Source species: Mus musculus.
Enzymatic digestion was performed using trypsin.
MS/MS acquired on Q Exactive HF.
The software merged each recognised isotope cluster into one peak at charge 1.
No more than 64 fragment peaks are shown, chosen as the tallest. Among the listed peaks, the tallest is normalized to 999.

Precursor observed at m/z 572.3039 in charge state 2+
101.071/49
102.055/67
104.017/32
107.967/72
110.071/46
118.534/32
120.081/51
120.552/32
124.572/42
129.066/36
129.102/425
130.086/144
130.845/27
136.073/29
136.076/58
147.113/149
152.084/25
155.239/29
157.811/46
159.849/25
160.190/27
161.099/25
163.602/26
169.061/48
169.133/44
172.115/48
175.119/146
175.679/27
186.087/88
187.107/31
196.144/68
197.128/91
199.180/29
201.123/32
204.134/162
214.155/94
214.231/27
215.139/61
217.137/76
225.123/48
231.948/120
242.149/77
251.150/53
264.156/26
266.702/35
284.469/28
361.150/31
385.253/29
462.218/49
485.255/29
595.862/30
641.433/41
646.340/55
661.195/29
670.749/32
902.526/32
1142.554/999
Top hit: QLQQALEEGK
Match confidence: 99%
Precursor mass error: +0.1 ppm; Share of listed intensity explained: 31%; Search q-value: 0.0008; Protein: Non-homologous end joining factor IFFO1 (Iffo1, Q8BXL9); Position in protein: 104-113; Residues whose order the peaks leave open: Q1-L2, A5-L6
Annotated peaks: 101.07: a(1), 102.06: immonium E, 129.10: y(1)-H2O, 130.09: y(1)-NH3, 147.11: y(1), 187.11: y(2)-NH3, 204.13: y(2), 214.16: a(2), 225.12: b(2)-NH3, 242.15: b(2), 462.22: y(4), 646.34: y(6)